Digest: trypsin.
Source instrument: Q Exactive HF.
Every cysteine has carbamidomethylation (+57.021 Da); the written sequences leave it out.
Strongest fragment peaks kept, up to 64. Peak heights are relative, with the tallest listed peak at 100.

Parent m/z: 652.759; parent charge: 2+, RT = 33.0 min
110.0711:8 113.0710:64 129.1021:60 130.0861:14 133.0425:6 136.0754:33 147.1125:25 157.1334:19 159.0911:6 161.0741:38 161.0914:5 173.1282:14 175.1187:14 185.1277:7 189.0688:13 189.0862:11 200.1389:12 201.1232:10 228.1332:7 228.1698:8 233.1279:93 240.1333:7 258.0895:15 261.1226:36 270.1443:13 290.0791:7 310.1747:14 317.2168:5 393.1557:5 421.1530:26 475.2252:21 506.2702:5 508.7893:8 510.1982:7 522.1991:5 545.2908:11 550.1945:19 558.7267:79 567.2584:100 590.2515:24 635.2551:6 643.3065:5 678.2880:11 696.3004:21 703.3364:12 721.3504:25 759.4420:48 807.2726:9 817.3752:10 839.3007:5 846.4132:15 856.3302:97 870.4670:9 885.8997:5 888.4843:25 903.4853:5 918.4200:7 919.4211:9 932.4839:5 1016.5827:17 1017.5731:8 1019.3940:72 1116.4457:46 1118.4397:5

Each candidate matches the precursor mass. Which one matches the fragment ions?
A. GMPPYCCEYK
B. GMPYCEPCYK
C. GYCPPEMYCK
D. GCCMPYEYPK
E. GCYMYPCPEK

Answer: B, GMPYCEPCYK.

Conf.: confident, 99%
Marked peaks:
129.1021 y1-H2O
130.0861 y1-NH3
133.0425 C(cam) immonium
136.0754 Y immonium
147.1125 y1
161.0741 a2
189.0688 b2
233.1279 internal PY-CO
258.0895 internal PC
261.1226 internal PY
290.0791 internal CE
310.1747 y2
421.1530 internal PYC
510.1982 y7++
550.1945 internal PYCE
558.7267 y8++
567.2584 y4
678.2880 y5-H2O
696.3004 y5
807.2726 internal PYCEPC
839.3007 y6-NH3
856.3302 y6
1019.3940 y7
1116.4457 y8